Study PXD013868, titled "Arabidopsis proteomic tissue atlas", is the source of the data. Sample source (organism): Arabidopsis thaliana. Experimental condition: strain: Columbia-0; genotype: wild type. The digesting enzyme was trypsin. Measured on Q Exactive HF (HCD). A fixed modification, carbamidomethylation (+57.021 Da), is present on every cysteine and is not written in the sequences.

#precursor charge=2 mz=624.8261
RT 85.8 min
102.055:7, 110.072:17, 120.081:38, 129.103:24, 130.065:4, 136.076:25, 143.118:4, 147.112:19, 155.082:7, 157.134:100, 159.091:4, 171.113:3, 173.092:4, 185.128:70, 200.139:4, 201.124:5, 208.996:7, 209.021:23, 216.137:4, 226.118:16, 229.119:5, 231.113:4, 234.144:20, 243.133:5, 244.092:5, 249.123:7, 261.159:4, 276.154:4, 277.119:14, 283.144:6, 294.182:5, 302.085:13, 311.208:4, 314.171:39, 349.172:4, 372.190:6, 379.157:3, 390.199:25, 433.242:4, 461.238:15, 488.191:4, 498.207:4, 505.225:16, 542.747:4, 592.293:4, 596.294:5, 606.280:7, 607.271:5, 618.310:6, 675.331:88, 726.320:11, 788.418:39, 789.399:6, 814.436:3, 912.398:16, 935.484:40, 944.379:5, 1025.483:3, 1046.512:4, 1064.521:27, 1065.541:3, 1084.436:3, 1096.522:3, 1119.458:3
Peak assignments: y(1) at 147.11; y(2) at 276.15; y(3) at 390.20; y(4) at 505.23; y(5) at 618.31; y(6) at 675.33; y(7) at 788.42; y(8) at 935.48; y(9) at 1064.52; b(2) at 185.13; b(3) at 314.17; b(4) at 461.24; y(1)-H2O at 129.10; y(3)-H2O at 372.19; y(9)-H2O at 1046.51; a(2) at 157.13; a(4) at 433.24; int. LG-CO at 143.12; int. LG at 171.11; int. LD-CO at 201.12; int. LD at 229.12; int. LE at 243.13; int. NE at 244.09; int. EF-CO at 249.12; int. FL at 261.16; int. EF at 277.12; immonium E at 102.06; immonium F at 120.08
Interpretation: ALEFLGLDNEK
Est. probability: 0.99
Not ruled out: nothing close
Modifications: none
Order not shown by the fragments: A1-L2
Further peaks fit a co-eluting peptide: GPALWDIYCR [z=2] - b(2) at 155.08; b(3) at 226.12; y(5) at 726.32; y(6) at 912.40; y(7) at 1025.48; y(8) at 1096.52